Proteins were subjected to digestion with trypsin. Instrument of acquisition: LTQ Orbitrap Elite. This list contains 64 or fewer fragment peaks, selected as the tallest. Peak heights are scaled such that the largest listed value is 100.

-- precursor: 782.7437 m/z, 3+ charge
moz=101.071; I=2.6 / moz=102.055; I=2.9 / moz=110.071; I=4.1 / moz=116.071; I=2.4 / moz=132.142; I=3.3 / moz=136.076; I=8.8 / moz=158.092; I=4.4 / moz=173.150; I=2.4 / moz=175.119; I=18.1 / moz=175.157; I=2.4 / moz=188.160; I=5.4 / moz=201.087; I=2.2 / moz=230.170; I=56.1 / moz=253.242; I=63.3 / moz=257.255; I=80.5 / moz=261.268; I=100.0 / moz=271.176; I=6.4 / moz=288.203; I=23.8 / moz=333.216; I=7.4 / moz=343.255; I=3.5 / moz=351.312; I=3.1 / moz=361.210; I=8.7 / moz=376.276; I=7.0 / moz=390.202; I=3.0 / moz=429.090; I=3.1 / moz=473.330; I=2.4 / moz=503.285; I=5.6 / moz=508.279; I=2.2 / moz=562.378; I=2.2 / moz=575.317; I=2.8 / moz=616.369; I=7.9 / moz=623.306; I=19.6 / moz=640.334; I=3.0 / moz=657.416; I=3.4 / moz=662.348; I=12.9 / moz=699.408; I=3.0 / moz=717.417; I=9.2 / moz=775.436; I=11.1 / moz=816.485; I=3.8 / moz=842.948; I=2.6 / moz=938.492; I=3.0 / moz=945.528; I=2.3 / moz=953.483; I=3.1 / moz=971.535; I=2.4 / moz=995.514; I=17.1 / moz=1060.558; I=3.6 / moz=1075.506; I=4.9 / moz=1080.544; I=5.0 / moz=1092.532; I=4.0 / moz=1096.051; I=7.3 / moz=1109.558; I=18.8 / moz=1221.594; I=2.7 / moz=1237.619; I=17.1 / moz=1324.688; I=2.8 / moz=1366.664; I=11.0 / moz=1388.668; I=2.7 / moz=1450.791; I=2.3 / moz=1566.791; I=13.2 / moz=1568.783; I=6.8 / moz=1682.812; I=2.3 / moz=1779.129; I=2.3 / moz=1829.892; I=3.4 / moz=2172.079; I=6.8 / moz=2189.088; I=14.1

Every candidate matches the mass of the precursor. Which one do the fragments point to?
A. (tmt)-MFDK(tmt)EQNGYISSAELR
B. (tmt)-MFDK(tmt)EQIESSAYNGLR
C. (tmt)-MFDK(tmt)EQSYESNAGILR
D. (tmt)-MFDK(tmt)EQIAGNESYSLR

A ((tmt)-MFDK(tmt)EQNGYISSAELR). Looking at matched b and y ions, we get 15 for A, 9 for B, 10 for C and 9 for D.

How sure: confident
Marked peaks: 175.119 [y(1)], 288.203 [y(2)], 575.317 [y(5)], 662.348 [y(6)], 775.436 [y(7)], 938.492 [y(8)], 995.514 [y(9)], 1109.558 [y(10)], 1237.619 [y(11)], 1366.664 [y(12)], 361.210 [b(1)], 508.279 [b(2)], 623.306 [b(3)], 842.948 [b(10)++], 2172.079 [b(15)], 158.092 [y(1)-NH3], 271.176 [y(2)-NH3], 1092.532 [y(10)-NH3], 333.216 [a(1)], 101.071 [immonium Q], 102.055 [immonium E], 136.076 [immonium Y], 230.170 [whole tag]